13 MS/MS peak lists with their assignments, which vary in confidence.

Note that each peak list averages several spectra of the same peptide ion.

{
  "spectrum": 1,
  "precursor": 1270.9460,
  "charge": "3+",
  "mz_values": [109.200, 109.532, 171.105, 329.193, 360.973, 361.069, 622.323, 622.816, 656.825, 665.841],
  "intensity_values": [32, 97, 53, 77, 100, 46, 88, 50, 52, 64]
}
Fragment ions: {"y3 +GPR": 329.193, "b8^2": 622.323, "b9^2 +S": 665.841, "b9-H2O^2": 656.825, "b8^2 M+1": 622.816}
Best candidate: [iTRAQ8plex]-YRPASSYNSPFFTTNSGAPVWNNNSSMTVGPR (prob. 60%)

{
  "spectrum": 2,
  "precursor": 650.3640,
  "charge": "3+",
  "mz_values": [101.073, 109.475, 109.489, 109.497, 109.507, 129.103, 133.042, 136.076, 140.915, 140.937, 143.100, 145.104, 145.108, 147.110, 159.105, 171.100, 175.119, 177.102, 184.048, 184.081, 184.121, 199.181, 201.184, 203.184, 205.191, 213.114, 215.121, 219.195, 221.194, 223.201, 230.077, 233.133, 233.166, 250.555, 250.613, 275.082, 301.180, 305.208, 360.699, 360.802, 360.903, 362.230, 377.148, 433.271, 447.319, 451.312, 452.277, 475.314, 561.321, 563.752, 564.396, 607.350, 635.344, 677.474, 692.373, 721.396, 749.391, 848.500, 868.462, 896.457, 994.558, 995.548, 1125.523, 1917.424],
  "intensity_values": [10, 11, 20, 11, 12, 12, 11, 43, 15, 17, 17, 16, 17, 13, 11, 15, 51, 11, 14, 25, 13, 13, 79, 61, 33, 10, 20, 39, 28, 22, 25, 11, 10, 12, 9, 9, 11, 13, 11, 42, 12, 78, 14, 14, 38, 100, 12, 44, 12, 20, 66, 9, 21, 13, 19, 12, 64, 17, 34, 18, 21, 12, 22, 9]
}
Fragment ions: {"y1 +K[iTRAQ8plex]": 451.312, "y2 +I": 564.396, "y3 +I": 677.474, "b1 +[iTRAQ8plex]-G": 362.230, "b2 +L": 475.314, "b3 +C[Carbamidomethyl]": 635.344, "b4 +G": 692.373, "b5 +G": 749.391, "b6 +F": 896.457, "b8 +NN[Deamidated]": 1125.523, "a2": 447.319, "a3": 607.350, "a5": 721.396, "a6": 868.462, "int. C[Carbamidomethyl]GG": 275.082, "int. FNN[Deamidated]": 377.148, "imm(C(cam))": 133.042, "cleaved tag": 305.208}
Best candidate: [iTRAQ8plex]-GLC[Carbamidomethyl]GGFNN[Deamidated]FIIK[iTRAQ8plex] (prob. 55%); or [iTRAQ8plex]-GLC[Carbamidomethyl]GGFN[Deamidated]NFIIK[iTRAQ8plex] (prob. 40%)
Protein's organism: Arabidopsis thaliana

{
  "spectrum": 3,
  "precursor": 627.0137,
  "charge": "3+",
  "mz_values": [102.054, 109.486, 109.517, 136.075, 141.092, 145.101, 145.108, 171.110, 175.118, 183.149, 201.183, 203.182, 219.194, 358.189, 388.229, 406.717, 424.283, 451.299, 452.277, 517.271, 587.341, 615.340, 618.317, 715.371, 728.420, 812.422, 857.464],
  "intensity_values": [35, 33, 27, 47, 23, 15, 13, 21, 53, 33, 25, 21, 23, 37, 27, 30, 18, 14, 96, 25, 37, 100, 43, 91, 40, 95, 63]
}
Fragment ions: {"y1 +R": 175.118, "y4 +AAA": 388.229, "y5 +E": 517.271, "y6 +T": 618.317, "y7 +P": 715.371, "y7^2": 358.189, "y8 +P": 812.422, "y8^2": 406.717, "b1 +[iTRAQ8plex]-F": 452.277, "b2 +Y": 615.340, "b3 +L": 728.420, "b4 +Q[Deamidated]": 857.464, "a1": 424.283, "a2": 587.341, "imm(E)": 102.054, "imm(Y)": 136.075}
Best candidate: [iTRAQ8plex]-FYLQ[Deamidated]PLPPTEAAAR (prob. 99%)
Protein's organism: Arabidopsis thaliana

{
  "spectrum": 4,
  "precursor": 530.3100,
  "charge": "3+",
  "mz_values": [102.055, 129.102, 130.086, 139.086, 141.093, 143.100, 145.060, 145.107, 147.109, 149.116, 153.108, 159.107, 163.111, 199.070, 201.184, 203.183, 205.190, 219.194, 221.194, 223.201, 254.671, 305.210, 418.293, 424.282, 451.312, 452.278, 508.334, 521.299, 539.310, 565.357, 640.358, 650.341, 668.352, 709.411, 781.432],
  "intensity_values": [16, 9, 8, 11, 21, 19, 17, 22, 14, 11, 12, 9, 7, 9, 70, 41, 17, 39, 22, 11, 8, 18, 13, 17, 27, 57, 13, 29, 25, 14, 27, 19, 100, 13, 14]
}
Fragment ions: {"y1 +K[iTRAQ8plex]": 451.312, "y2 +G": 508.334, "y2^2": 254.671, "y3 +G": 565.357, "y5 +SG": 709.411, "b1 +[iTRAQ8plex]-F": 452.278, "b2 +S": 539.310, "b3 +E": 668.352, "b4 +I": 781.432, "b2-H2O": 521.299, "b3-H2O": 650.341, "a1": 424.282, "a3": 640.358, "int. SG": 145.060, "imm(E)": 102.055, "cleaved tag": 305.210}
Best candidate: [iTRAQ8plex]-FSEIVSGGGK[iTRAQ8plex] (prob. 99%)
Protein's organism: Arabidopsis thaliana

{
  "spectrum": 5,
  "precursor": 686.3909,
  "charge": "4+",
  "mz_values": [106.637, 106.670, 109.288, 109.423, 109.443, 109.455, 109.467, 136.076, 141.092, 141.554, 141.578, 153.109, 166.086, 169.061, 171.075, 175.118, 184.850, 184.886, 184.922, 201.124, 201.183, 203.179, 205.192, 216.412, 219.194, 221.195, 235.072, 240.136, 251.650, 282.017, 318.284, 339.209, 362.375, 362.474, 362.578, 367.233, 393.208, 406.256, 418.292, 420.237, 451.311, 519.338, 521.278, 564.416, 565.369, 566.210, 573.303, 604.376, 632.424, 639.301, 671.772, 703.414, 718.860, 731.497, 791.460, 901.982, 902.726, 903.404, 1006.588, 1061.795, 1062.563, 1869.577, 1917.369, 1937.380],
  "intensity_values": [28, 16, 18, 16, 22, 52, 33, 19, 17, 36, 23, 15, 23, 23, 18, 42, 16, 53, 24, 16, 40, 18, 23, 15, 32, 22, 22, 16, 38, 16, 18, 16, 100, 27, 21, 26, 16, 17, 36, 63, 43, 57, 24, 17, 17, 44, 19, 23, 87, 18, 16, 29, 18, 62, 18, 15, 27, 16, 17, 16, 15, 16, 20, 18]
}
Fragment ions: {"y1 +K[iTRAQ8plex]": 451.311, "y2 +N": 565.369, "y4 +PE": 791.460, "b1 +[iTRAQ8plex]-T": 406.256, "b2 +L": 519.338, "b3 +L": 632.424, "b4 +V": 731.497}
Best candidate: [iTRAQ8plex]-TLLVLSGVTSISM[Oxidation]LESPENK[iTRAQ8plex] (prob. 90%)

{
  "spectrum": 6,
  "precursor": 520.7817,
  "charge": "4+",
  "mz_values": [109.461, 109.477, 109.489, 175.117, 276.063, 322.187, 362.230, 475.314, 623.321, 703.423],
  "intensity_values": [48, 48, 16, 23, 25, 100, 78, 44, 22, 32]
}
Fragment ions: {"y1 +R": 175.117, "y2 +F": 322.187, "b1 +[iTRAQ8plex]-G": 362.230, "b2 +I": 475.314, "b4 +LD": 703.423, "int. C[Carbamidomethyl]D": 276.063}
Best candidate: [iTRAQ8plex]-GILDVC[Carbamidomethyl]DAPLVSVDFR (prob. 90%)
Protein's organism: Arabidopsis thaliana

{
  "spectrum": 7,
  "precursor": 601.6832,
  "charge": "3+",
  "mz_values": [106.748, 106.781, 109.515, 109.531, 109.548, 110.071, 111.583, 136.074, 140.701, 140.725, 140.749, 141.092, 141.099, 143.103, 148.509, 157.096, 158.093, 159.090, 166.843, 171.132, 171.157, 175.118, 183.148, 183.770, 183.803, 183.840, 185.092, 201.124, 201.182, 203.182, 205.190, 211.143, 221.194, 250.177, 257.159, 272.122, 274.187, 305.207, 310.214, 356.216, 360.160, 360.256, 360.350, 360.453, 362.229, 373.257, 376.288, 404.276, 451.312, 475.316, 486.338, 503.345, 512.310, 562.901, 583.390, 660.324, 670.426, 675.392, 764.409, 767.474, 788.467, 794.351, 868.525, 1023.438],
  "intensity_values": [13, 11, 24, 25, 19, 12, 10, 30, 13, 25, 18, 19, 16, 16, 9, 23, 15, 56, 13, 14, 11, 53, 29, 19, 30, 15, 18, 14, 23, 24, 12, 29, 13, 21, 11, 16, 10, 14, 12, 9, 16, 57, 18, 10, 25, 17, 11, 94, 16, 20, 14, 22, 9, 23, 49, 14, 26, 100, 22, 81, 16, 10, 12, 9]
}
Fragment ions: {"y1 +R": 175.118, "y2 +V": 274.187, "y3 +V": 373.257, "y4 +L": 486.338, "y5 +P": 583.390, "y6 +S": 670.426, "y7 +P": 767.474, "y8 +T": 868.525, "b1 +[iTRAQ8plex]-V": 404.276, "b2 +V": 503.345, "b4 +GD": 675.392, "b5 +L": 788.467, "y1-NH3": 158.093, "y2-NH3": 257.159, "a1": 376.288, "int. VGD": 272.122, "int. PLV": 310.214, "cleaved tag": 305.207}
Best candidate: [iTRAQ8plex]-VVGDLM[Oxidation]TPSPLVVR (prob. 99%)
Protein's organism: Arabidopsis thaliana

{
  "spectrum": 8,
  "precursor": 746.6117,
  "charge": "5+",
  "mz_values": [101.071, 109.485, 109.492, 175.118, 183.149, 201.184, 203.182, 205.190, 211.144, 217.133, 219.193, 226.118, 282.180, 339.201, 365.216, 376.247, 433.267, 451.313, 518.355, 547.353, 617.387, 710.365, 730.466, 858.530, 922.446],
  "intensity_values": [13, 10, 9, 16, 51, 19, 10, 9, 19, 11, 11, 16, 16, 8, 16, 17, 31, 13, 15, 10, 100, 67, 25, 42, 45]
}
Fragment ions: {"y1 +R": 175.118, "y6": 710.365, "y8 +PN[Deamidated]": 922.446, "b1 +[iTRAQ8plex]-A": 376.247, "b2 +G": 433.267, "b4 +LA": 617.387, "b5 +L": 730.466, "b6 +Q": 858.530, "a3": 518.355, "int. PI-CO": 183.149, "int. PI": 211.144, "int. QP": 226.118, "int. PIA": 282.180, "int. LQP": 339.201, "imm(Q)": 101.071}
Best candidate: [iTRAQ8plex]-AGLALQPIATALFANSPFTEGK[iTRAQ8plex]PN[Deamidated]GFLSMR (prob. 90%)
Protein's organism: Arabidopsis thaliana

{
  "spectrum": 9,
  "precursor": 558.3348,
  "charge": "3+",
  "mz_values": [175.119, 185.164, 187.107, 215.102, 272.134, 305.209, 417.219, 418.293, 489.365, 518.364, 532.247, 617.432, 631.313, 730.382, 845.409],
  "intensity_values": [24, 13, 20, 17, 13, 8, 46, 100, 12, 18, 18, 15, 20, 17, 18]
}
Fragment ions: {"y1 +R": 175.119, "y3 +QN": 417.219, "y4 +D": 532.247, "y5 +V": 631.313, "y6 +V": 730.382, "y7 +D": 845.409, "b1 +[iTRAQ8plex]-L": 418.293, "y2-NH3": 272.134, "a2": 489.365, "int. VD-CO": 187.107, "int. VD": 215.102, "cleaved tag": 305.209}
Best candidate: [iTRAQ8plex]-LVVIVDVVDQNR (prob. 99%)

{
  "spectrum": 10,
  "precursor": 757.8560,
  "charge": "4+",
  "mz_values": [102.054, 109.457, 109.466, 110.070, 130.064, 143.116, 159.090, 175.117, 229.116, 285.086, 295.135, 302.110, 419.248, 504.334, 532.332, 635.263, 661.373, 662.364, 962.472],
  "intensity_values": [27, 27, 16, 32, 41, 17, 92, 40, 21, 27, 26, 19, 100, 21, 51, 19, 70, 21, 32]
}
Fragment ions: {"y1 +R": 175.117, "y4 +C[Carbamidomethyl]YH": 635.263, "b1 +[iTRAQ8plex]-N": 419.248, "b2 +I": 532.332, "b3 +E": 661.373, "b5 +WD": 962.472, "a2": 504.334, "int. VE": 229.116, "int. WD": 302.110, "imm(E)": 102.054, "imm(H)": 110.070, "imm(W)": 159.090}
Best candidate: [iTRAQ8plex]-NIEWDAVELPSQFMENWC[Carbamidomethyl]YHR (prob. 90%)

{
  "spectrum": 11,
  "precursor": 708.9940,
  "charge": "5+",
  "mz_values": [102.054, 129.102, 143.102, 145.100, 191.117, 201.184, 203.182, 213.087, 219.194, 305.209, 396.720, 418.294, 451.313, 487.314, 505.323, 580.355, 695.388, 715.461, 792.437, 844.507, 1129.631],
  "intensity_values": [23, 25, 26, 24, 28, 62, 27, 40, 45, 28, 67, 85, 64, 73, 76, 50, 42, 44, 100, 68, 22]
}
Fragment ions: {"y1 +K[iTRAQ8plex]": 451.313, "y2 +E": 580.355, "y3 +D": 695.388, "y4 +P": 792.437, "y4^2": 396.720, "b1 +[iTRAQ8plex]-I": 418.294, "b2 +S": 505.323, "b4 +PI": 715.461, "b5 +E": 844.507, "b8 +VDA": 1129.631, "b2-H2O": 487.314, "int. PD": 213.087, "imm(E)": 102.054, "cleaved tag": 305.209}
Best candidate: [iTRAQ8plex]-ISPIEVDAVLLTHPDVSQGVAFGVPDEK[iTRAQ8plex] (prob. 90%)
Protein's organism: Arabidopsis thaliana

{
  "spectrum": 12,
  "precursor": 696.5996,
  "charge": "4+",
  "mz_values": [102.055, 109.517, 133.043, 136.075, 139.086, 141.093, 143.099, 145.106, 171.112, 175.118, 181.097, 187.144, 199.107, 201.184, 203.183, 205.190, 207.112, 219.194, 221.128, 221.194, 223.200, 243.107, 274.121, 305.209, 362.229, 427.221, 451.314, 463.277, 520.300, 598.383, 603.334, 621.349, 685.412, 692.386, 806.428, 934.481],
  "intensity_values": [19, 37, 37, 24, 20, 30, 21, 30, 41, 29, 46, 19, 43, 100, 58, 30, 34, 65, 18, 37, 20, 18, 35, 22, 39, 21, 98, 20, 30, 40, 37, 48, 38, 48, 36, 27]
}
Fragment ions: {"y1 +K[iTRAQ8plex]": 451.314, "y2 +F": 598.383, "y3 +S": 685.412, "b1 +[iTRAQ8plex]-G": 362.229, "b2 +T": 463.277, "b3 +G": 520.300, "b4 +T": 621.349, "b5 +A": 692.386, "b6 +N": 806.428, "b7 +Q": 934.481, "b4-H2O": 603.334, "int. PTID": 427.221, "imm(E)": 102.055, "imm(C(cam))": 133.043, "cleaved tag": 305.209}
Best candidate: [iTRAQ8plex]-GTGTANQC[Carbamidomethyl]PTIDGGSETFSFK[iTRAQ8plex] (prob. 99%)

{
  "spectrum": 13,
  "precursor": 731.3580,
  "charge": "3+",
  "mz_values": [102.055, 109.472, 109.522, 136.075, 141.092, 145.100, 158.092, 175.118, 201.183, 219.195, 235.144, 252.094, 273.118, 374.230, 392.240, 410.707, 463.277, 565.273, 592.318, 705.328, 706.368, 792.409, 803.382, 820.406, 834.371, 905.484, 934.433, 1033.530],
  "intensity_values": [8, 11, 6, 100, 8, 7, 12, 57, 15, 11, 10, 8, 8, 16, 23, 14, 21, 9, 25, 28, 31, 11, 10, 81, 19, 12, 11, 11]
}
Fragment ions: {"y1 +R": 175.118, "y4 +QFD": 565.273, "b1 +[iTRAQ8plex]-S": 392.240, "b2 +A": 463.277, "b3 +E": 592.318, "b4 +N": 706.368, "b5 +N": 820.406, "y1-NH3": 158.092, "y2-NH3": 273.118, "y6-CH4SO": 705.328, "y7-CH4SO": 834.371, "b5-NH3": 803.382, "a5": 792.409, "imm(E)": 102.055, "imm(Y)": 136.075}
Best candidate: [iTRAQ8plex]-SAENNLYVVEGM[Oxidation]QFDR (prob. 90%)

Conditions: This one is from Arabidopsis thaliana. Tandem mass spectra were obtained by HCD.